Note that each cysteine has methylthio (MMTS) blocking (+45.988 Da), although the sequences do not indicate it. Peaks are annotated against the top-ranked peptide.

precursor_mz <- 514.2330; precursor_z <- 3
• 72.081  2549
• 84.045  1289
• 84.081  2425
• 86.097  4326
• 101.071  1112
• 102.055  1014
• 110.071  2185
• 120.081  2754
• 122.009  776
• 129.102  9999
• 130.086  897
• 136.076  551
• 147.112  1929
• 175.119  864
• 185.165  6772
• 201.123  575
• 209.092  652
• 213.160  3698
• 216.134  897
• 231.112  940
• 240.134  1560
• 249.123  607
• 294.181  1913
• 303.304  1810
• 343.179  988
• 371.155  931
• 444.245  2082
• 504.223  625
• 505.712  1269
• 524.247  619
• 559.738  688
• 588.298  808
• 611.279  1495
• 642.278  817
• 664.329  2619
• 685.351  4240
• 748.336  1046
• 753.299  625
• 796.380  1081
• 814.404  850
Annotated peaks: immonium E-18 84.05, immonium K-17 84.08, immonium Q 101.07, a1 102.06, immonium H 110.07, immonium F 120.08, immonium Y 136.08, y1 175.12, b2-18 240.13, y8(2+) 504.22, y4 524.25, y9-18(2+) 559.74, y5 611.28, y10(2+) 642.28, y6 748.34
Interpretation: EKFEMQHSEGYR
Reliability: almost certain, 99%
Molecular formula: C66H97N19O22S
Monoisotopic mass: 1539.6776 Da
Mass error: -0.3 ppm
Matched intensity: 26%
Backbone bonds with an ion: 6 of 11
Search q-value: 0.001
Source protein: Nuclear distribution protein nudE homolog 1 (Nde1, Q9CZA6)
Residues: 80-91
Neutral mass: 1539.677 Da
Stretches of unproven order: E1-K2, F3-E4, M5-Q6, E9-Y11

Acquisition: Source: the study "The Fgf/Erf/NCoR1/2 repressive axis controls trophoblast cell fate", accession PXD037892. Derived from Mus musculus. Recorded for this sample: strain: TSGFP trophoblast stem cell line; material: trophoblast stem cells; genotype: Tbl1x-3xFlag overexpression; treatment: PD0325901; dose: 3 µM; extract: anti-FLAG co-immunoprecipitation of nuclear extract, on-bead digest; method: Q Exactive HF. Proteins were digested with trypsin. These are HCD spectra.